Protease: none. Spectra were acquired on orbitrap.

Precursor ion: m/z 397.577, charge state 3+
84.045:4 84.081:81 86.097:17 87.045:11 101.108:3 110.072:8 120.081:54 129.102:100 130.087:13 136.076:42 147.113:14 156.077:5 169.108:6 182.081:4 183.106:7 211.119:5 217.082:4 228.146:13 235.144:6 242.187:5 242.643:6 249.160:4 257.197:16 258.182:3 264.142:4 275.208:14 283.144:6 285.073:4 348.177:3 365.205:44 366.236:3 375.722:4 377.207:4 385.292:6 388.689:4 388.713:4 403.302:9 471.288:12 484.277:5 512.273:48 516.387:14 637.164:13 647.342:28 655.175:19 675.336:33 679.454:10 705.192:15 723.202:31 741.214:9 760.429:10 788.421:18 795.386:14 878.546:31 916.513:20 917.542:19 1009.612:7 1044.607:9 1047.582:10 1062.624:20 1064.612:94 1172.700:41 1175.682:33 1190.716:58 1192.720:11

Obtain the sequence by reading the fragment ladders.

The precursor sits at m/z 397.577 with charge 3+, so the neutral mass is 1189.709 Da.

y series, reading in from the C-terminus, initial value water plus a proton (19.018):
y1 147.113: +128.095 = K
y2 275.208: +128.095 = K
y3 403.302: +128.094 = K
y4 516.387: +113.085 = L/I
y5 679.454: +163.067 = Y
What is left from the last y ion to MH+: 511.26 = residues left unassigned

Stepping through the b ions from the N-terminus, beginning from a proton (1.007):
b2 228.146: +227.139 = maybe A + R, or L/I + N, or Q + V; order not shown
b3 365.205: +137.059 = H
b4 512.273: +147.068 = F
b5 675.336: +163.063 = Y
b6 788.421: +113.085 = L/I
b7 916.513: +128.092 = K
b8 1044.607: +128.094 = K
Between the last b ion and the whole peptide (MH+ - H2O): 128.10 = K

The steps fix [gap 227.139]HFYLKKK, where a mass stands for residues that they leave open. Mass does not tell L from I, so L stands for either.

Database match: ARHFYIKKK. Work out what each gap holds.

227.139: AR, 227.138 by calculation
Total: 1189.708 Da calculated, 1189.709 Da from the precursor.

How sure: almost certain
Assignments:
- y1-H2O+, 129.10
- Imm-K-NH3, 84.08
- precursor+, 1190.72
- Imm-F, 120.08
- b4+, 512.27
- b3+, 365.21
- Imm-Y, 136.08
- b5+, 675.34
- a5+, 647.34
- b7+, 916.51
- b6+, 788.42
- Imm-L/I, 86.10
- y2-H2O+, 257.20
- y4+, 516.39
- y1+, 147.11
- y2+, 275.21
- b2+, 228.15
- y1-NH3+, 130.09
- y5+, 679.45
- a6+, 760.43
- y3+, 403.30
- b8+, 1044.61
- Imm-H, 110.07
- b3++, 183.11
- y3-H2O+, 385.29
- b2-NH3+, 211.12
- a4+, 484.28
- b3-NH3+, 348.18
- Imm-K, 101.11
- y2-NH3+, 258.18